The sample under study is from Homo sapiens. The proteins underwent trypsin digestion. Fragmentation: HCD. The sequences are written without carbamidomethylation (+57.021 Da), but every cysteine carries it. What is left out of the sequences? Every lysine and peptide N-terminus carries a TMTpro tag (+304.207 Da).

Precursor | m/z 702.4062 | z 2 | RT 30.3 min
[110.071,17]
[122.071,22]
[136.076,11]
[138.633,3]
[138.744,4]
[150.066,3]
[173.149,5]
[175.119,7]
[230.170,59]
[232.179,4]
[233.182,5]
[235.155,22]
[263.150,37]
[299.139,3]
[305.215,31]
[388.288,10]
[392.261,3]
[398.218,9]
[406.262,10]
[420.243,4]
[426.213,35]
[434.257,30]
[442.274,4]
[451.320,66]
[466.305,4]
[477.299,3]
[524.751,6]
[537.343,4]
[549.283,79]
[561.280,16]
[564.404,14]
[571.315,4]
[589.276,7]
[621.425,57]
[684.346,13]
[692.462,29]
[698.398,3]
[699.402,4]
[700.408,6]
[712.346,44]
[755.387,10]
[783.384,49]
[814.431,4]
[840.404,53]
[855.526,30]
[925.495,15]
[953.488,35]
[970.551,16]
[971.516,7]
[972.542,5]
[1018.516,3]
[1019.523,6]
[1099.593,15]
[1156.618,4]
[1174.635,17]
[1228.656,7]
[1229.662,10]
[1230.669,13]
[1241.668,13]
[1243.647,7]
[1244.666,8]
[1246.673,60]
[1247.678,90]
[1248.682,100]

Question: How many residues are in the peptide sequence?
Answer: Residues: 7.

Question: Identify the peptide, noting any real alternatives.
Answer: EDYAGLK (99%)

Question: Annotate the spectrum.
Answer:
| m/z | ion |
|---|---|
| 451.320 | y1 +K |
| 564.404 | y2 +L |
| 621.425 | y3 +G |
| 692.462 | y4 +A |
| 855.526 | y5 +Y |
| 970.551 | y6 +D |
| 434.257 | b1 +E |
| 549.283 | b2 +D |
| 712.346 | b3 +Y |
| 783.384 | b4 +A |
| 840.404 | b5 +G |
| 953.488 | b6 +L |
| 406.262 | a1 |
| 684.346 | a3 |
| 755.387 | a4 |
| 925.495 | a6 |
| 136.076 | Y immonium |
| 305.215 | whole tag |

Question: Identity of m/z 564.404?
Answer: The peak at m/z 564.404 is y2: the last 2 residues (LK), charge 1+.